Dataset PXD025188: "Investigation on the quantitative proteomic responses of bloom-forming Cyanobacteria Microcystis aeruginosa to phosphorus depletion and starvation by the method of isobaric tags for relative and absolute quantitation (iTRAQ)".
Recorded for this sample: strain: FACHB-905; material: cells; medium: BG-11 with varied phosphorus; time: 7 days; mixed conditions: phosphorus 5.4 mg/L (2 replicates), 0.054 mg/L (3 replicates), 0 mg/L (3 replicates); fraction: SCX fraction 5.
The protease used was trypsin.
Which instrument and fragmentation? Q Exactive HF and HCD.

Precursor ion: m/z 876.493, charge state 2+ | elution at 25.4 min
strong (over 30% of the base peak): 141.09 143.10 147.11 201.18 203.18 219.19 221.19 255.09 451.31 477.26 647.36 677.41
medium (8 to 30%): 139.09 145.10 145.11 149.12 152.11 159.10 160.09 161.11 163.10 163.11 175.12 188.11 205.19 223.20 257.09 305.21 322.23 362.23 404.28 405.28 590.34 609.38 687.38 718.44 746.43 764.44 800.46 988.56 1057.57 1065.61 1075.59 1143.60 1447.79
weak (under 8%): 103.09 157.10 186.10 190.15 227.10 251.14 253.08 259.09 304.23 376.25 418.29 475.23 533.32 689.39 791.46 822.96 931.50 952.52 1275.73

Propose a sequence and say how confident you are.
[+304.2054]-GDLGVELSPEK[+304.2054] [0.90]

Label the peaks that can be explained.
[(477.26, "b2"), (451.31, "y1"), (677.41, "y3"), (647.36, "b4"), (687.38, "y10-17(2+)"), (746.43, "b5"), (362.23, "b1"), (988.56, "b7"), (764.44, "y4"), (590.34, "b3"), (1075.59, "b8"), (718.44, "a5"), (1057.57, "b8-18"), (1275.73, "y9")]

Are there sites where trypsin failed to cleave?
None were missed.

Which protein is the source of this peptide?
Pyruvate kinase (MAE_55440, B0JGV0), residues 248 to 258.